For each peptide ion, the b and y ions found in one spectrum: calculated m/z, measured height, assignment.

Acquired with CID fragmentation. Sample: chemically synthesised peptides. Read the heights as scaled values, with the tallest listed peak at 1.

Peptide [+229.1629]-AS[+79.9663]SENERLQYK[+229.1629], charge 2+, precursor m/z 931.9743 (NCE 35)
```text
301.207 (0.23) [b1]
376.276 (0.78) [y1]
468.206 (0.20) [b2]
468.795 (0.15) [y5^2+]
533.316 (0.07) [y6^2+]
539.339 (0.82) [y2]
542.237 (0.03) [b7^2+]
555.238 (0.10) [b3]
590.338 (0.20) [y7^2+]
654.859 (0.07) [y8^2+]
662.808 (0.09) [b9^2+]
667.398 (0.44) [y3]
684.280 (0.37) [b4]
698.375 (0.85) [y9^2+]
744.340 (0.80) [b10^2+]
780.482 (0.87) [y4]
781.874 (0.20) [y10^2+]
798.323 (0.28) [b5]
936.583 (0.99) [y5]
1065.625 (0.34) [y6]
1083.467 (0.26) [b7]
1179.668 (0.92) [y7]
1196.551 (0.35) [b8]
1308.711 (0.41) [y8]
1324.610 (0.39) [b9]
1395.743 (1.00) [y9]
1487.673 (0.45) [b10]
1562.741 (0.07) [y10]
```

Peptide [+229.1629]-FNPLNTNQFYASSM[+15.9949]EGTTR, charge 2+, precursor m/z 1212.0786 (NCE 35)
```text
377.214 (0.07) [y3]
434.236 (0.21) [y4]
491.282 (0.61) [b2]
563.278 (0.04) [y5]
588.334 (0.13) [b3]
697.306 (0.01) [y12^2+]
701.418 (0.21) [b4]
710.314 (0.06) [y6]
754.328 (0.02) [y13^2+]
797.346 (0.10) [y7]
815.461 (0.35) [b5]
884.378 (0.26) [y8]
916.509 (0.19) [b6]
918.415 (0.04) [y16^2+]
955.415 (0.27) [y9]
966.941 (0.06) [y17^2+]
1030.552 (0.14) [b7]
1118.478 (0.16) [y10]
1158.610 (1.00) [b8]
1265.547 (0.14) [y11]
1305.679 (0.23) [b9]
1393.605 (0.09) [y12]
1468.742 (0.40) [b10]
1507.648 (0.14) [y13]
1539.779 (0.63) [b11]
1608.696 (0.26) [y14]
1626.811 (0.12) [b12]
1713.843 (0.06) [b13]
1722.739 (0.25) [y15]
1835.823 (0.04) [y16]
1860.879 (0.01) [b14]
1932.876 (0.38) [y17]
1989.921 (0.08) [b15]
```

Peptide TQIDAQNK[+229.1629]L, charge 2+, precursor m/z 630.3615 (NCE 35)
```text
230.114 (0.27) [b2]
343.198 (0.10) [b3]
401.753 (0.03) [y5^2+]
458.225 (0.07) [b4]
459.266 (0.01) [y6^2+]
489.360 (0.17) [y2]
515.808 (0.16) [y7^2+]
529.262 (0.46) [b5]
564.814 (1.00) [b8^2+]
579.838 (0.05) [y8^2+]
603.403 (0.34) [y3]
657.320 (0.08) [b6]
731.461 (0.59) [y4]
771.363 (0.07) [b7]
802.498 (0.15) [y5]
917.525 (0.35) [y6]
1030.609 (0.28) [y7]
```

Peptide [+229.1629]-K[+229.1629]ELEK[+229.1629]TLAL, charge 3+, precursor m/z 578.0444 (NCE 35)
```text
294.218 (0.13) [b1^2+]
358.739 (1.00) [b2^2+]
415.281 (0.33) [b3^2+]
479.802 (0.87) [b4^2+]
587.428 (0.07) [b1]
658.431 (0.40) [b5^2+]
708.955 (0.20) [b6^2+]
716.471 (0.07) [b2]
765.497 (0.13) [b7^2+]
774.529 (0.33) [y5]
801.016 (0.27) [b8^2+]
903.571 (0.27) [y6]
1016.655 (0.33) [y7]
1145.698 (0.07) [y8]
```

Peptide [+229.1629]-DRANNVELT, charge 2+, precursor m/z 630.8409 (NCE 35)
```text
233.150 (0.01) [y2]
343.693 (0.01) [b4^2+]
345.197 (0.06) [b1]
400.714 (0.07) [b5^2+]
450.248 (0.11) [b6^2+]
501.298 (0.09) [b2]
514.770 (1.00) [b7^2+]
571.312 (0.84) [b8^2+]
572.335 (0.14) [b3]
686.378 (0.02) [b4]
800.421 (0.02) [b5]
899.490 (0.06) [b6]
916.485 (0.05) [y8]
1028.532 (0.10) [b7]
1141.616 (0.02) [b8]
```

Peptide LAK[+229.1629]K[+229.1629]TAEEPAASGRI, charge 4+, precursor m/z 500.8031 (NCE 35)
```text
252.150 (0.01) [y5^2+]
271.697 (0.01) [b3^2+]
336.195 (0.69) [y7^2+]
345.224 (0.06) [y3]
357.915 (0.05) [b6^3+]
400.717 (0.04) [y8^2+]
400.929 (0.04) [b7^3+]
432.257 (0.13) [y4]
443.943 (0.49) [b8^3+]
450.326 (0.06) [b4^2+]
465.238 (0.01) [y9^2+]
476.294 (0.27) [b9^3+]
486.942 (0.07) [y12^3+]
503.294 (0.01) [y5]
523.652 (0.14) [b11^3+]
536.368 (0.10) [b6^2+]
542.386 (0.03) [b3]
552.663 (0.06) [b12^3+]
571.670 (0.02) [b13^3+]
574.331 (0.10) [y6]
600.889 (0.15) [b7^2+]
606.028 (0.02) [y13^3+]
623.703 (0.02) [b14^3+]
629.707 (0.01) [y14^3+]
665.411 (1.00) [b8^2+]
671.383 (0.31) [y7]
749.456 (0.04) [b10^2+]
800.426 (0.02) [y8]
929.469 (0.01) [y9]
```

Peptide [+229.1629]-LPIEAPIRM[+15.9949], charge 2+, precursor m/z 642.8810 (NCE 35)
```text
343.254 (0.70) [b1]
440.307 (0.02) [b2]
471.758 (0.02) [y8^2+]
532.291 (0.05) [y4]
553.391 (0.04) [b3]
560.358 (0.30) [b8^2+]
603.328 (0.31) [y5]
682.434 (0.43) [b4]
732.371 (0.04) [y6]
753.471 (0.16) [b5]
845.455 (0.02) [y7]
942.508 (1.00) [y8]
963.608 (0.06) [b7]
```

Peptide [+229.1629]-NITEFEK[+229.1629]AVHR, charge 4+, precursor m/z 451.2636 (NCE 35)
```text
156.593 (0.01) [y2^2+]
175.119 (0.09) [y1]
206.127 (0.03) [y3^2+]
241.645 (0.04) [y4^2+]
280.519 (0.06) [y5^3+]
312.178 (0.16) [y2]
323.533 (0.05) [y6^3+]
344.213 (0.23) [b1]
372.556 (0.68) [y7^3+]
411.246 (0.16) [y3]
415.570 (0.14) [y8^3+]
420.274 (0.49) [y5^2+]
457.297 (0.37) [b2]
482.283 (0.28) [y4]
484.796 (0.74) [y6^2+]
486.947 (0.08) [y10^3+]
543.312 (0.11) [b10^3+]
558.345 (1.00) [b3]
622.851 (0.57) [y8^2+]
660.882 (0.13) [b7^2+]
673.375 (0.08) [y9^2+]
687.387 (0.49) [b4]
696.400 (0.04) [b8^2+]
745.935 (0.04) [b9^2+]
834.456 (0.04) [b5]
```

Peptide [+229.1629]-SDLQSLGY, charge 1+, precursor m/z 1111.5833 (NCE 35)
```text
317.202 (0.05) [b1]
432.229 (1.00) [b2]
545.313 (0.45) [b3]
673.372 (0.88) [b4]
760.404 (0.93) [b5]
873.488 (0.71) [b6]
930.509 (0.62) [b7]
```

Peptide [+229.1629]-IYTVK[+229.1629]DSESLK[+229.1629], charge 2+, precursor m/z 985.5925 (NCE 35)
```text
376.276 (0.58) [y1]
489.360 (0.21) [y2]
506.318 (0.03) [b2]
532.349 (0.02) [b5^2+]
576.392 (0.24) [y3]
682.414 (0.13) [y8^2+]
697.900 (0.09) [b8^2+]
705.434 (0.14) [y4]
706.434 (0.17) [b4]
732.937 (0.24) [y9^2+]
741.416 (0.17) [b9^2+]
792.466 (0.82) [y5]
797.958 (0.38) [b10^2+]
814.469 (0.53) [y10^2+]
907.493 (0.83) [y6]
1063.692 (0.30) [b5]
1178.719 (1.00) [b6]
1264.751 (0.19) [y7]
1265.751 (0.05) [b7]
1363.820 (0.05) [y8]
1394.793 (0.37) [b8]
1464.867 (0.06) [y9]
1594.909 (0.18) [b10]
1627.931 (0.21) [y10]
```